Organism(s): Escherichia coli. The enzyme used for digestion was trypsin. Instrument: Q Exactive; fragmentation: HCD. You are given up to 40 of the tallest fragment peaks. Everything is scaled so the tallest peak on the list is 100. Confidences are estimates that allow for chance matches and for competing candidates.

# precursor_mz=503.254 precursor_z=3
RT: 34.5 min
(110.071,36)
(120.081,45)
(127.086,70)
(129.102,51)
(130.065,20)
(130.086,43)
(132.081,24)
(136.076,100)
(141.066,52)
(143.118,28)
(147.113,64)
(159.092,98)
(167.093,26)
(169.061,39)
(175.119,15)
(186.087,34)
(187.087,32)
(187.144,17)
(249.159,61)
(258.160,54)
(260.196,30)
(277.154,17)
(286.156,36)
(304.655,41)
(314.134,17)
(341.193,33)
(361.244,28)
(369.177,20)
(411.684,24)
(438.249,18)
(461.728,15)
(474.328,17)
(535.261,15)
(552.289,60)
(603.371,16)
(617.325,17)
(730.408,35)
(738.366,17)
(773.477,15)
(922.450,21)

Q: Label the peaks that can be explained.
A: 147.11 is y1 +K, 341.19 is y2 +H[Carbamidomethyl], 552.29 is y4 +PN, 738.37 is y5 +W, 922.45 is y7 +PS, 461.73 is y7^2, 286.16 is b2 +VW, 129.10 is y1-H2O, 130.09 is y1-NH3, 535.26 is y4-NH3, 258.16 is a2, 110.07 is imm(H), 159.09 is imm(W)

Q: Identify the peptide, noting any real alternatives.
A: VWVSNPSWPNH[Carbamidomethyl]K
Reliability: highly likely, 90%

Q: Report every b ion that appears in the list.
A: b2.